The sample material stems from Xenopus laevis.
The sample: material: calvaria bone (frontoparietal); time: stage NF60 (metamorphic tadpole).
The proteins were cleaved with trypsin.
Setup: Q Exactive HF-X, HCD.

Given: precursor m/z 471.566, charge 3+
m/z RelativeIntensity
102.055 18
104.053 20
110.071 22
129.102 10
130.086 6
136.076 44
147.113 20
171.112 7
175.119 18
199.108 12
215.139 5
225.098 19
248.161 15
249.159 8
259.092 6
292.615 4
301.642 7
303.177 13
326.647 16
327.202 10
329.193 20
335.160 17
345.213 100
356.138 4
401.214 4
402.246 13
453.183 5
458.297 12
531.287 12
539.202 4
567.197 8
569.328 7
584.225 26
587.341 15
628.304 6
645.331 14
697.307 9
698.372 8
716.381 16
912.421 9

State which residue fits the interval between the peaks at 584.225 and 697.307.
Gap of 113.082 observed, consistent with residue mass 113.084 for leucine or isoleucine (L/I).

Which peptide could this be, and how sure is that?
MSHNNLEEIPTK
Confidence: confident
Close rivals: none

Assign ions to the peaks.
immonium E	102.055
immonium M	104.053
immonium H	110.071
y1-H2O	129.102
y1-NH3	130.086
y1	147.113
int. PT-CO	171.112
int. PT	199.108
int. SH	225.098
y2	248.161
int. EE	259.092
b5++	292.615
y3-H2O	327.202
y3	345.213
b3	356.138
int. SHNN	453.183
y4	458.297
b5-NH3	567.197
y5-H2O	569.328
b5	584.225
y5	587.341
b6	697.307
y6-H2O	698.372
y6	716.381

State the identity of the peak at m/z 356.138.
The identity of the m/z 356.138 peak is b3: the first 3 residues (MSH), charge 1+.

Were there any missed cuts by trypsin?
There are none.

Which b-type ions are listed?
b3, b5 and b6.

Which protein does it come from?
Osteomodulin (LOC108714577, A0A8J0V3M4), residues 260 to 271 (not unique: other genes encoding it, 1).